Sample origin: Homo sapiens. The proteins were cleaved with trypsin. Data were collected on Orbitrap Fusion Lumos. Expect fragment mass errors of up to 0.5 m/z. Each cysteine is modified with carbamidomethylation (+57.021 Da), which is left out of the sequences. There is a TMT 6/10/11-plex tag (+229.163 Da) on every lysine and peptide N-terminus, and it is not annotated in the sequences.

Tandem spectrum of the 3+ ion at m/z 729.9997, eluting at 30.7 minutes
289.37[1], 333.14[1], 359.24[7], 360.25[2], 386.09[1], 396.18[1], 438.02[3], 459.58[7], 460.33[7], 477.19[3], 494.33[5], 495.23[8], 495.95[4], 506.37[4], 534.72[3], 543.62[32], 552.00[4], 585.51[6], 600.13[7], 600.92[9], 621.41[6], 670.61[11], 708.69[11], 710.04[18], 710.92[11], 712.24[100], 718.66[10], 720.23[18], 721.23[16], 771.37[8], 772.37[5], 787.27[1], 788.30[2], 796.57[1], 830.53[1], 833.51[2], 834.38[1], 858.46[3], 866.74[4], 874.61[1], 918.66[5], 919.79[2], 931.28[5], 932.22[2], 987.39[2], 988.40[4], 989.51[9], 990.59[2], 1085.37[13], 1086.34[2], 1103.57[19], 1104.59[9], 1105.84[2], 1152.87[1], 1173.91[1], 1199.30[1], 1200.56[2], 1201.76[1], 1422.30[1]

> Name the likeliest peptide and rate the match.
QNLWFANPGGSNS(+79.97)M(+15.99)PSR
Certainty: high, 85%
Not ruled out: QNLWFANPGGS(+79.97)NSM(+15.99)PSR [very low, 10%]

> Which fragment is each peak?
  359.24 y(3)
  360.25 y(3) isotope
  494.33 y(10)-H3PO4^2+
  506.37 y(4)
  543.62 y(10)^2+
  585.51 b(3)
  600.13 y(11)^2+
  600.92 b(8)^2+
  771.37 b(4)
  787.27 y(6)
  918.66 b(5)
  919.79 b(5) isotope
  931.28 y(8)
  932.22 y(8) isotope
  987.39 y(10)-H3PO4
  988.40 y(9)
  989.51 b(6)
  990.59 b(6) isotope
  1085.37 y(10)
  1086.34 y(10) isotope
  1103.57 b(7)
  1104.59 b(7) isotope

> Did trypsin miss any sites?
Missed sites: 0.

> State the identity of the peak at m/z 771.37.
The ion b(4) gives the peak at m/z 771.37; it corresponds to the first 4 residues (QNLW), charge 1+.